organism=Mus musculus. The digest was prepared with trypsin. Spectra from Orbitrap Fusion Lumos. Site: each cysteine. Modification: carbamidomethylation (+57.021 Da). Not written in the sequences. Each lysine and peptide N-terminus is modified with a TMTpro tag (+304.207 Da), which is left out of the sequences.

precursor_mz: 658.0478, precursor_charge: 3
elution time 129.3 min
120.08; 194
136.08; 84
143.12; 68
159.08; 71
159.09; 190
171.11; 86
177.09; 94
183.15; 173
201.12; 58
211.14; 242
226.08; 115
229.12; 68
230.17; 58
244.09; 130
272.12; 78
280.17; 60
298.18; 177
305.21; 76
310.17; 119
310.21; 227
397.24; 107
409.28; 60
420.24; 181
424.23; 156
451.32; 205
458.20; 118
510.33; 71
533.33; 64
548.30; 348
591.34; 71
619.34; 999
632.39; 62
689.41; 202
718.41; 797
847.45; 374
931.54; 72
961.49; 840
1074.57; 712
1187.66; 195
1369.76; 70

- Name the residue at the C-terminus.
  Serine (S).

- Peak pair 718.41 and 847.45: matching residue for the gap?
  For a gap of 129.04, the match is glutamate (E), with residue mass 129.04.

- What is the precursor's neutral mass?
  The neutral mass is 1971.122 Da, from (m/z − 1.00728) × 3.

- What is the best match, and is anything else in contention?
  #1 DQAVENILLSPLVVAS [confident]

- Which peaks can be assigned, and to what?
  177.09: y2 | 420.24: b1 | 548.30: b2 | 619.34: b3 | 718.41: b4 | 847.45: b5 | 961.49: b6 | 1074.57: b7 | 1187.66: b8 | 159.08: y2-H2O | 1369.76: b10-H2O | 591.34: a3 | 143.12: AV-CO internal | 171.11: AV internal | 183.15: PL-CO internal | 201.12: LS internal | 211.14: PL internal | 226.08: EN-H2O internal | 229.12: VE internal | 244.09: EN internal | 280.17: LSP-H2O internal | 298.18: LSP internal | 310.21: PLV internal | 397.24: SPLV internal | 409.28: PLVV internal | 305.21: intact tag

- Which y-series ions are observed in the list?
  y2.

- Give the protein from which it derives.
  Serpin H1 (Serpinh1, P19324), residues 60 to 75.

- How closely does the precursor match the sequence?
  m/z calculated: 658.0477. Resulting error: +0.1 ppm.

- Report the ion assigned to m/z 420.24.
  Peak m/z 420.24 -> b1: the first residue (D), charge 1+.